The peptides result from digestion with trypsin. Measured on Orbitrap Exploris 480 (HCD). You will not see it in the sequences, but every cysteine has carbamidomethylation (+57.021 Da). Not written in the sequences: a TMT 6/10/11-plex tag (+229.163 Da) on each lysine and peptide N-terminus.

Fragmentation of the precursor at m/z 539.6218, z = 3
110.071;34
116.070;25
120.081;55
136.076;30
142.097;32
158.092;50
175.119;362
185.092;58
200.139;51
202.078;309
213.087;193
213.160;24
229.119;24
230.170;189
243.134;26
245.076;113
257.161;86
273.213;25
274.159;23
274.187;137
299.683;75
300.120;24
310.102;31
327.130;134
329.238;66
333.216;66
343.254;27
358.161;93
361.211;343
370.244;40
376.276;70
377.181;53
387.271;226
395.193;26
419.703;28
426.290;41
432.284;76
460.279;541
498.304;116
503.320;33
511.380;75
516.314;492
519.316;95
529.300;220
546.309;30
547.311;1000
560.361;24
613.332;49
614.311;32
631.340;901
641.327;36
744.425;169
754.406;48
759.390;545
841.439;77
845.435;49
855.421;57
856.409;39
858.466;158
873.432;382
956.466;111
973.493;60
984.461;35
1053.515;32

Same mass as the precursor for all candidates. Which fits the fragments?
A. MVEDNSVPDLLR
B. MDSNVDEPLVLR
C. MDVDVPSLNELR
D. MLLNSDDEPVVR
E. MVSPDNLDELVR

Pick E, MVSPDNLDELVR. Matched fragment ions of the b and y series: 4 for A, 3 for B, 3 for C, 3 for D and 13 for E.

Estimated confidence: almost certain
Fragment assignments: [(547.311, "b3"), (631.340, "y5"), (759.390, "b5"), (460.279, "b2"), (516.314, "y4"), (873.432, "b6"), (175.119, "y1"), (361.211, "b1"), (387.271, "y3"), (529.300, "b3-H2O"), (213.087, "int(PD)"), (230.170, "whole tag"), (744.425, "y6"), (858.466, "y7"), (274.187, "y2"), (327.130, "int(PDN)"), (498.304, "y4-H2O"), (245.076, "int(DE)"), (956.466, "y8-NH3"), (519.316, "a3"), (358.161, "int(LDE)"), (257.161, "y2-NH3"), (841.439, "y7-NH3"), (432.284, "a2"), (333.216, "a1"), (973.493, "y8"), (185.092, "int(SP)"), (855.421, "b6-H2O"), (158.092, "y1-NH3"), (845.435, "a6"), (613.332, "y5-H2O"), (370.244, "y3-NH3"), (856.409, "b6-NH3"), (1053.515, "y9-NH3"), (614.311, "y5-NH3"), (243.134, "int(EL)"), (229.119, "int(LD)"), (300.120, "int(SPD)"), (213.160, "int(LV)")]